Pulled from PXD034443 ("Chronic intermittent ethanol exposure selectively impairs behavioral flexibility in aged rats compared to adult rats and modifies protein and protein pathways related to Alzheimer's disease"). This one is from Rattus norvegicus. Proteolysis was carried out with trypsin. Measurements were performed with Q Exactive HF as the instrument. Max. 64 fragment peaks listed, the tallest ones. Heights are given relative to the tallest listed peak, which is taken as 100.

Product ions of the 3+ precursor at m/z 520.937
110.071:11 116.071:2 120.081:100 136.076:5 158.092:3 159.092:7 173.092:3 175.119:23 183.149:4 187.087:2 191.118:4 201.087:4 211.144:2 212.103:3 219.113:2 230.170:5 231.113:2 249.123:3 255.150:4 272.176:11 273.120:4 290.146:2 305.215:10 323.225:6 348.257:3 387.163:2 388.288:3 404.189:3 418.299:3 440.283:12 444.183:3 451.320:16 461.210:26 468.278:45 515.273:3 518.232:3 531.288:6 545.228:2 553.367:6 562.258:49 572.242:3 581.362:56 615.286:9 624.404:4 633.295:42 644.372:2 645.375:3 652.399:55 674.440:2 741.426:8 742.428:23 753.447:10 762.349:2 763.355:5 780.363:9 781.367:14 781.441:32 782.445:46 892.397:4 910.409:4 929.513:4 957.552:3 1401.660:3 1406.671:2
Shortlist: {"[TMTpro]-YLAEFATGNDR": "very strong"}
Elemental formula: C63[13C]7H106N16[15N]2O22
Calculated mass: 1559.7905 Da
Matched intensity: 70%
Bonds covered: 10 of 10
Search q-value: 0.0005
From protein: 14-3-3 protein epsilon (Ywhae, P62260)
Residues: 131-141
Protein's organism: Rattus norvegicus
Interpreted peaks: {"120.08": "imm. F", "136.08": "imm. Y", "158.09": "y1-NH3", "173.09": "internal-AT", "175.12": "y1", "191.12": "internal-FA-CO", "201.09": "internal-AE", "219.11": "internal-FA", "273.12": "y2-NH3", "290.15": "y2", "305.22": "tag ion", "387.16": "y3-NH3", "404.19": "y3", "440.28": "a1", "444.18": "y4-NH3", "461.21": "y4", "468.28": "b1", "545.23": "y5-NH3", "553.37": "a2", "562.26": "y5", "581.36": "b2", "615.29": "y6-H2O", "624.40": "a3", "633.30": "y6", "652.40": "b3", "753.45": "a4", "762.35": "y7-H2O", "780.36": "y7", "781.44": "b4"}